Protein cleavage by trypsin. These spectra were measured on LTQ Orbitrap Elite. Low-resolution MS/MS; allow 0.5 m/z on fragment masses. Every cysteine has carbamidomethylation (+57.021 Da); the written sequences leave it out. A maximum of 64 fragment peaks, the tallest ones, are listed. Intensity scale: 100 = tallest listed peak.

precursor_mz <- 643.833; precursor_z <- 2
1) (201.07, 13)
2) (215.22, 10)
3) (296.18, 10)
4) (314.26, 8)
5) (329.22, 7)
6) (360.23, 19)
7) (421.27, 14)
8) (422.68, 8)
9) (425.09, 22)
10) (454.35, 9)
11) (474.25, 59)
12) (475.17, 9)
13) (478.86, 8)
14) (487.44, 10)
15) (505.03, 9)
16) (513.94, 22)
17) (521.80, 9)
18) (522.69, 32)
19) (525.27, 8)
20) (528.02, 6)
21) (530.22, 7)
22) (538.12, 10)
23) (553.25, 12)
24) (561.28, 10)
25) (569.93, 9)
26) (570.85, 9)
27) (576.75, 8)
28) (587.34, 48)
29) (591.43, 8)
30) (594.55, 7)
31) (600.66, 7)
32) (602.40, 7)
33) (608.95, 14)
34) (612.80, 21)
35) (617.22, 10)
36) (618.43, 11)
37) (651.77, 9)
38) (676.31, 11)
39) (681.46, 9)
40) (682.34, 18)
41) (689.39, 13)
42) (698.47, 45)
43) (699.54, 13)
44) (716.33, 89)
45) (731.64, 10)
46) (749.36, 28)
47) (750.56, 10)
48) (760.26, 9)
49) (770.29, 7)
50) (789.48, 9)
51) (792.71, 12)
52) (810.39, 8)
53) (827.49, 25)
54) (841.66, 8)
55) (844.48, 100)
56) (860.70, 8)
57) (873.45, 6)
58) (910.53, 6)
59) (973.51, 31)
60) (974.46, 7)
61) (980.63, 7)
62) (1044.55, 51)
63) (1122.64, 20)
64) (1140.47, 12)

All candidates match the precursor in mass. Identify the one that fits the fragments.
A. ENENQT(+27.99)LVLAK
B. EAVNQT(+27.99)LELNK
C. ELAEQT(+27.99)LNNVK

The answer is C. Matches among the b and y ions: 3 for A, 3 for B and 13 for C.

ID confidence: 90%
Fragment assignments:
844.48,y7
716.33,y6
474.25,y4
1044.55,y9
587.34,y5
522.69,y9++
973.51,y8
1122.64,b10-H2O
360.23,y3
682.34,b6-H2O
553.25,b5-H2O
1140.47,b10
487.44,y8++
296.18,b3-H2O
215.22,a2
475.17,y4 isotope
422.68,y7++
314.26,b3
974.46,y8 isotope
910.53,b8-NH3